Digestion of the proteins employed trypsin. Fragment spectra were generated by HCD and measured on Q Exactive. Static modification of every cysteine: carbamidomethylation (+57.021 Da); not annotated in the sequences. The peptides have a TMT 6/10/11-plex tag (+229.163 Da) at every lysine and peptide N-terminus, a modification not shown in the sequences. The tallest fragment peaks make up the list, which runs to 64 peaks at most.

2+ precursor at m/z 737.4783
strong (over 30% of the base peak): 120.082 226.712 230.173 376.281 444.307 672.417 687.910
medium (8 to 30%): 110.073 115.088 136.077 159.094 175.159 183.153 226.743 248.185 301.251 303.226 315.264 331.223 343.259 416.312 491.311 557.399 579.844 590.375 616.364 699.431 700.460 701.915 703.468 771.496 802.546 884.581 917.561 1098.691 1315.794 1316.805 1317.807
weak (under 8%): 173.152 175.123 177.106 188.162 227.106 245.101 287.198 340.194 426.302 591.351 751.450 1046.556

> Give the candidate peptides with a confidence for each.
1. TIIDVIVDK (very high)

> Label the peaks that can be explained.
376.28 → y1
491.31 → y2
590.38 → y3
703.47 → y4
802.55 → y5
917.56 → y6
331.22 → b1
444.31 → b2
557.40 → b3
672.42 → b4
771.50 → b5
884.58 → b6
1098.69 → b8
426.30 → b2-H2O
303.23 → a1
416.31 → a2
230.17 → cleaved tag

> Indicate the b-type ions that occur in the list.
b1, b2, b3, b4, b5, b6 and b8.